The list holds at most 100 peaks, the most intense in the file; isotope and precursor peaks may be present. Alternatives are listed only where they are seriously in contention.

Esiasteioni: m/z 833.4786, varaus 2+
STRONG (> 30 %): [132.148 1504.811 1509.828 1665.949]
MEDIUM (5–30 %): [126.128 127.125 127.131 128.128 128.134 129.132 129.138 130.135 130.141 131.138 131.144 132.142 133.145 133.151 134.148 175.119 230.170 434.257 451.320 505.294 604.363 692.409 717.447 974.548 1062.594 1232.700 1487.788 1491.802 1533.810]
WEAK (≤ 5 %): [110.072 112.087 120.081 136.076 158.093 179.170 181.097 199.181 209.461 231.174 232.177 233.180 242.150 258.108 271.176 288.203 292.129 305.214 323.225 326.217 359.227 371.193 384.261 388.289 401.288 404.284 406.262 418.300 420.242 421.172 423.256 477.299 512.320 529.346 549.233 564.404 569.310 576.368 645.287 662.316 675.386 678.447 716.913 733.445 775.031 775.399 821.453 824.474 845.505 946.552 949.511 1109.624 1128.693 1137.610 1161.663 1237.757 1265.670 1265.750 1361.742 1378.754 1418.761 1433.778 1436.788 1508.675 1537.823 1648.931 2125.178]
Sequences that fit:
* [+304.2071]-EAVLQEYQILR, 0.99
Mods: a TMTpro tag on the N-terminus; Molecular formula: C69[13C]7H125N17[15N]2O22; Calculated monoisotopic mass: 1664.9422 Da; Matched intensity: 73%; Bonds covered: 10 of 10; Protein match: Obscurin-like (LOC103051459, A0A9F3QW12); Position in protein: 1481-1491; Measured neutral mass: 1664.943 Da; Residues the ladder does not order: none
Annotated peaks: 175.119 [y1], 288.203 [y2], 401.288 [y3], 529.346 [y4], 692.409 [y5], 821.453 [y6], 949.511 [y7], 1062.594 [y8], 1161.663 [y9], 1232.700 [y10], 434.257 [b1], 505.294 [b2], 604.363 [b3], 717.447 [b4], 845.505 [b5], 974.548 [b6], 1137.610 [b7], 1265.670 [b8], 1378.754 [b9], 158.093 [y1-NH3], 271.176 [y2-NH3], 384.261 [y3-NH3], 512.320 [y4-NH3], 675.386 [y5-NH3], 406.262 [a1], 477.299 [a2], 576.368 [a3], 946.552 [a6], 824.474 [precursor-H2O²⁺], 1665.949 [precursor], 371.193 [int. LQE], 421.172 [int. QEY], 549.233 [int. QEYQ], 112.087 [imm(R-NH3)], 136.076 [imm(Y)], 305.214 [tag ion], 126.128 [reporter ion], 127.125 [reporter ion], 127.131 [reporter ion], 128.128 [reporter ion], 128.134 [reporter ion], 129.132 [reporter ion], 129.138 [reporter ion], 130.135 [reporter ion], 130.141 [reporter ion], 131.138 [reporter ion], 131.144 [reporter ion], 132.142 [reporter ion], 132.148 [reporter ion], 133.145 [reporter ion], 133.151 [reporter ion], 134.148 [reporter ion]

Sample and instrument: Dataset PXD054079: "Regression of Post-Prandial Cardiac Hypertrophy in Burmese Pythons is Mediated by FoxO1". The sample comes from Python bivittatus. Conditions of this sample: material: heart ventricle tissue; mixed: pooled feeding timepoints (TMT multiplex). Proteolysis: trypsin. The mass spectrometer used for acquisition was Q Exactive HF-X. Where isotope peaks gave a fragment's charge, it was converted to its singly charged m/z.